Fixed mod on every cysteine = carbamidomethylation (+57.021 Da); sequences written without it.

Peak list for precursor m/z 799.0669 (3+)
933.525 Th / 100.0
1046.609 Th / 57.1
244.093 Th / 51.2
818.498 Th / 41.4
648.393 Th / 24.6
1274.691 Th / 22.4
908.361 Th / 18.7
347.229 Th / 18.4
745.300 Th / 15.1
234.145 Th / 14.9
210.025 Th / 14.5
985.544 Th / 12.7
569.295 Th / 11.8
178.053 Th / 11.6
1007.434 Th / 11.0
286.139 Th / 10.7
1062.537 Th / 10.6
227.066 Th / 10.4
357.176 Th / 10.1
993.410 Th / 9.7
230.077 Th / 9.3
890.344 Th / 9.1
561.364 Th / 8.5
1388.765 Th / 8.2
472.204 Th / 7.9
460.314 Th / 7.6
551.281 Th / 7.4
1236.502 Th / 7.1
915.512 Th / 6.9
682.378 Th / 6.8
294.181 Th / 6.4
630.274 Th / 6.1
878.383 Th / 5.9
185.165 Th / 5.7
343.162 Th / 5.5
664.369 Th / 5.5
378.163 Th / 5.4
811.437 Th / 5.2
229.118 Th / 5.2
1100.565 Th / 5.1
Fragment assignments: {"234.15": "y2 +SK", "347.23": "y3 +L", "460.31": "y4 +I", "561.36": "y5 +T", "648.39": "y6 +S", "818.50": "y8 +GL", "933.53": "y9 +D", "1046.61": "y10 +I", "1388.77": "y13 +DNL", "244.09": "b2 +DQ", "357.18": "b3 +L", "472.20": "b4 +D", "630.27": "b6 +SA", "745.30": "b7 +D", "908.36": "b8 +Y", "1007.43": "b9 +V", "1236.50": "b11 +DN", "915.51": "y9-H2O", "227.07": "b2-NH3", "229.12": "LD internal", "230.08": "DN internal", "286.14": "IDG internal", "343.16": "DNL internal"}
Call: DQLDSADYVDNLIDGLSTILSK [0.99]
Modifications: none
Calculated mass: 2394.1802 Da
Intensity explained: 75%
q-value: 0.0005
Protein match: Eukaryotic translation initiation factor 3 subunit C (NIP1, P32497)
Residues the ladder does not order: D1-Q2, S5-A6, D10-N11, G15-L16, S21-K22

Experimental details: The study's record names Chlamydomonas reinhardtii and Saccharomyces cerevisiae. The sample: material: cell lysate; medium: full medium with 2% glucose; extract: GFP-Trap co-immunoprecipitation, on-bead tryptic digest. Digestion was done with trypsin. The data come from Q Exactive HF. The software merged each recognised isotope cluster into one peak at charge 1.